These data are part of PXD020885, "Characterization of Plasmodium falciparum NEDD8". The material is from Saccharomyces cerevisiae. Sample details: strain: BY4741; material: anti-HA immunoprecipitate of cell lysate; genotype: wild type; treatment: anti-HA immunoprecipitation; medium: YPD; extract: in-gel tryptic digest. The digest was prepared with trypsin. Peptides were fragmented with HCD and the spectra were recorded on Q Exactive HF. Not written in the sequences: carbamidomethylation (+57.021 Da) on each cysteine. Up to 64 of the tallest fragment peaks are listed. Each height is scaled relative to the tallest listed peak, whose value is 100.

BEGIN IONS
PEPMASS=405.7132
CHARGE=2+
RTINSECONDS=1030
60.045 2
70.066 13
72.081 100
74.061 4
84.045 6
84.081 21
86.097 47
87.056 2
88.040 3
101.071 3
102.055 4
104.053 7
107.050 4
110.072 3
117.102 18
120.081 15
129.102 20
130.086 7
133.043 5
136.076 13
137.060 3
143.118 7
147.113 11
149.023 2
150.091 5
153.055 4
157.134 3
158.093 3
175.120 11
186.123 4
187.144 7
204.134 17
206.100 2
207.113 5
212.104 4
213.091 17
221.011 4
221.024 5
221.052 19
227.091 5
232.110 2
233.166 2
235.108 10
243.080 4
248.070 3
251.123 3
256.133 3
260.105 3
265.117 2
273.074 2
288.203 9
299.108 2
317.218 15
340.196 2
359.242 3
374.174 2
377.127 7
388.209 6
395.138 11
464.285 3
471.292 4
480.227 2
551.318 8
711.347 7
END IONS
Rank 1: VCSFLGK (very high)
Monoisotopic mass: 809.4106 Da | Species: Saccharomyces cerevisiae | Observed mass: 809.412 Da | Stretches of unproven order: none
Fragment matches: {"72.081": "immonium V", "86.097": "immonium L/I", "84.081": "immonium K-NH3", "129.102": "y1-H2O", "204.134": "y2", "120.081": "immonium F", "317.218": "y3", "395.138": "CSF internal", "147.113": "y1", "235.108": "SF internal", "551.318": "y5", "377.127": "CSF-H2O internal", "130.086": "y1-NH3", "711.347": "y6", "207.113": "SF-CO internal", "133.043": "immonium C(cam)", "186.123": "y2-H2O", "248.070": "CS internal", "260.105": "b2", "464.285": "y4", "60.045": "immonium S", "232.110": "a2"}